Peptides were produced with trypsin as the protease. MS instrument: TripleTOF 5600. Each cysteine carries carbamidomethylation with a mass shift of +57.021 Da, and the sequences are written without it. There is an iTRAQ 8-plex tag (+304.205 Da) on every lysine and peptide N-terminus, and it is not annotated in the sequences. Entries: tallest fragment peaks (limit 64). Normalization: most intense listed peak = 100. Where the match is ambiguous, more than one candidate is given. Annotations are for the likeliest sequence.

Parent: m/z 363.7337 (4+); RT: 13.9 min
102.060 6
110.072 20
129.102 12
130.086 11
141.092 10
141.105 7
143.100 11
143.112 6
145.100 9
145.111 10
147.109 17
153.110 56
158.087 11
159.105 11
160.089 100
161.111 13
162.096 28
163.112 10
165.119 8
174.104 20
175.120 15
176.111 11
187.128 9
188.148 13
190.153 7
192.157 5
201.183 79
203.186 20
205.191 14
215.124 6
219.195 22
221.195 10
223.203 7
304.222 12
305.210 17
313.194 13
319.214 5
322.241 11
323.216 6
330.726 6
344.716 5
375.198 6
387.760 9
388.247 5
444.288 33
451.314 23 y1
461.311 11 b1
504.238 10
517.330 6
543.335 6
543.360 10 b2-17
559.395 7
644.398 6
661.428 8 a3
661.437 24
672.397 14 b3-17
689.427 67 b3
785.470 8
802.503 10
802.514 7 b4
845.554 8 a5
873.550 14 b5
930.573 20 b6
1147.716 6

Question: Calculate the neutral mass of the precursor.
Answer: Multiplying (m/z − 1.00728) by 4 gives a neutral mass of 1450.906 Da.

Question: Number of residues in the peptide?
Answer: Residue count: 8.

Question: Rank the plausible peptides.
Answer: RVELAGAK
Reliability: firm